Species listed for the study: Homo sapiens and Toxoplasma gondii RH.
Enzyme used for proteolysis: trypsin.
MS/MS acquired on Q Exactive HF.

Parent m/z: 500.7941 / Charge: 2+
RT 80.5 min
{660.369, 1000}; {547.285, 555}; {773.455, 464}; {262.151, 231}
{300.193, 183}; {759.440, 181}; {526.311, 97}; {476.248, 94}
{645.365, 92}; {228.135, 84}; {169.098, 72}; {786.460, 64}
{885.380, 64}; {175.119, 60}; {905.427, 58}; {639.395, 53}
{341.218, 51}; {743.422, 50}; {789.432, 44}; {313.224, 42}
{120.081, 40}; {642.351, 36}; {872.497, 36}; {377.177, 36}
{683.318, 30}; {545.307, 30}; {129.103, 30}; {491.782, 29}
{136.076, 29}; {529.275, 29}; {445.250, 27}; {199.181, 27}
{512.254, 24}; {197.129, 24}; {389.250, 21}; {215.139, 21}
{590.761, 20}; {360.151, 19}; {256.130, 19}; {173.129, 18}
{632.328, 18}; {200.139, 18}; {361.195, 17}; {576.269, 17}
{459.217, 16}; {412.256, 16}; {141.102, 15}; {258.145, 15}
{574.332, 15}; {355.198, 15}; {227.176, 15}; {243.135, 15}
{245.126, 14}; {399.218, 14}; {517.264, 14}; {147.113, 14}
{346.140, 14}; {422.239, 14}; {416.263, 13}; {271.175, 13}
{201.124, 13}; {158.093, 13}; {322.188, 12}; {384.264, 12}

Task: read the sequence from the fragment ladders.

The precursor appears at m/z 500.7941 with charge 2+; its neutral mass is 999.574 Da.

y ions, from the C-terminus, starting at water plus a proton (19.018):
y1 175.119: +156.101 = R
y2 262.151: +87.032 = S
y3 377.177: +115.026 = D
y4 476.248: +99.071 = V
y5 547.285: +71.037 = A
y6 660.369: +113.084 = L/I
y7 773.455: +113.086 = L/I
How far from the last y ion to MH+? 227.13 = perhaps A + R, or L/I + N, or Q + V (order unknown)

b series, reading in from the N-terminus, initial value a proton (1.007):
b 228.135: +227.128 = perhaps A + R, or L/I + N, or Q + V (order unknown)
b 341.218: +113.083 = L/I

These singly charged ions give only part of the sequence: [227.128]LLAVDSR. I and L are not distinguished.

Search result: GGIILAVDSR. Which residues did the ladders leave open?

The gap of 227.128 is GGI, calculated 227.127.
Whole peptide: calculated 999.571 Da, measured 999.574.

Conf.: 0.99
Identified fragments:
y1-17	158.093
y1	175.119
internal II-28	199.181
a3	200.139
internal II	227.176
b3	228.135
y2-17	245.126
y2	262.151
a4	313.224
b4	341.218
y3-17	360.151
y3	377.177
y4-17	459.217
y4	476.248
y5-18	529.275
y5	547.285
y6	660.369
y7	773.455